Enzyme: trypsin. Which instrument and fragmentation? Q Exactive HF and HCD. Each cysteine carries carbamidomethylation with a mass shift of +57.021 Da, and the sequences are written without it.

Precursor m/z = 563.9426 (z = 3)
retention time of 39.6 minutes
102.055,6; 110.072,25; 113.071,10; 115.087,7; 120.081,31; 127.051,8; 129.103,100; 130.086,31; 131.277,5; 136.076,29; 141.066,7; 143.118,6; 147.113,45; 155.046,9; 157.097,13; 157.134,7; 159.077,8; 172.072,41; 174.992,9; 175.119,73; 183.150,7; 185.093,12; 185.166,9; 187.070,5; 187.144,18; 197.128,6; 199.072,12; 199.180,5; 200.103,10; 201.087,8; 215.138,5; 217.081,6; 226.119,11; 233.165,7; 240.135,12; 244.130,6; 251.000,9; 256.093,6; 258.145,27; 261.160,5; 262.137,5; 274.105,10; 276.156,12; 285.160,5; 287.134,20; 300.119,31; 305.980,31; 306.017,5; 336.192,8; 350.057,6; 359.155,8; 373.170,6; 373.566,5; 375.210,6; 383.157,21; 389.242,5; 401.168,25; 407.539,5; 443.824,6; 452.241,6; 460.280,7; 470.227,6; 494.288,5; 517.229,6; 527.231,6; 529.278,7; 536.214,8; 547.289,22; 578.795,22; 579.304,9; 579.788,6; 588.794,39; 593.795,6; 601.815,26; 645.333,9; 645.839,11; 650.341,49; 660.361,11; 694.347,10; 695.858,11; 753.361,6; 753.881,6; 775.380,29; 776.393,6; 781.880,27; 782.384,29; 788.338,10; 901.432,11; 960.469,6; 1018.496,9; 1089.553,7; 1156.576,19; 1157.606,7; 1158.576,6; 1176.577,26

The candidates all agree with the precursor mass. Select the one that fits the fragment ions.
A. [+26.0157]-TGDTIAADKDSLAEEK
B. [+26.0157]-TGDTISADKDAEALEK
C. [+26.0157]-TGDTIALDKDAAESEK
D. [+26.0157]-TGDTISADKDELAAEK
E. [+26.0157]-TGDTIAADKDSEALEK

[+26.0157]-TGDTISADKDAEALEK, choice B. Matched b and y ions stand at 11 for A, 18 for B, 11 for C, 16 for D and 13 for E.

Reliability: probable, 85%
Matched peaks: 129.103: y1-H2O; 147.113: y1; 588.794: y11++; 130.086: y1-NH3; 300.119: b3; 782.384: y15++ isotope; 775.380: y7; 258.145: y2-H2O; 781.880: y15++; 1176.577: y11; 401.168: b4; 383.157: b4-H2O; 157.097: a2; 185.093: b2; 276.156: y2; 695.858: y13++; 645.839: y12++ isotope; 660.361: y6; 274.105: GDT internal; 1018.496: y9; 645.333: y12++; 359.155: DKD internal; 460.280: y4; 1089.553: y10; 373.170: a4; 1158.576: y11-H2O; 753.361: y14++; 452.241: y8++; 102.055: immonium E; 579.788: y11-H2O++; 256.093: GDT-H2O internal; 389.242: y3